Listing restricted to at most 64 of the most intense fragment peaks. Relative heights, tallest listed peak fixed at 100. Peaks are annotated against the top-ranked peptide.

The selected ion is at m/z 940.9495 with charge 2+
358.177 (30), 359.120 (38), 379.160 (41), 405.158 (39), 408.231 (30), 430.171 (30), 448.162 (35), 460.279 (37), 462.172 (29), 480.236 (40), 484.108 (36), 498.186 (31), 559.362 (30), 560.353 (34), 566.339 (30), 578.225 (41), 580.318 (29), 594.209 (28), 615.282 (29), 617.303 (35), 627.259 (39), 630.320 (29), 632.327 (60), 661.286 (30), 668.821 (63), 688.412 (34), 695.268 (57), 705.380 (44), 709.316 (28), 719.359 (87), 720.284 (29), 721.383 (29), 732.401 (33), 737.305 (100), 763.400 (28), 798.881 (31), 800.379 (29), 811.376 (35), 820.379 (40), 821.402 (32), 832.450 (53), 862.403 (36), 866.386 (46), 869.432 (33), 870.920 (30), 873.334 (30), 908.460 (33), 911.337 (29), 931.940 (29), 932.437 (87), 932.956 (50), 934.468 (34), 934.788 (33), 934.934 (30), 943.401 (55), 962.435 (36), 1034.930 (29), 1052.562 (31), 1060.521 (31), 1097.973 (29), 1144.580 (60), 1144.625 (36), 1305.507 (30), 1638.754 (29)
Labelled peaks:
632.327: y6
719.359: y7 +S
832.450: y8 +I
1144.580: y11 +PQS
405.158: b3 +PC(+57.02)F
462.172: b4 +G
737.305: b6 +QF
962.435: b8 +PQ
720.284: b6-NH3
709.316: a6
931.940: parent-H2O++
932.437: parent-NH3++
Match: PC(+57.02)FGQFPQSISLEEGGK (0.85)
Chemical formula: C83H125N21O27S; Monoisotopic mass: 1879.8774 Da; Mass error: +3.7 ppm; Matched intensity: 26%; Cleavages seen: 7 of 16; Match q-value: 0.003; Measured neutral mass: 1879.884 Da; Cleavage: one end was not made by the enzyme

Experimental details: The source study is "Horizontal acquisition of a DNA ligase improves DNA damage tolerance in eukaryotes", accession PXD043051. The sample derives from Adineta vaga. Experimental condition: material: whole animal soluble protein extract. enzyme=trypsin. Which instrument? timsTOF Pro.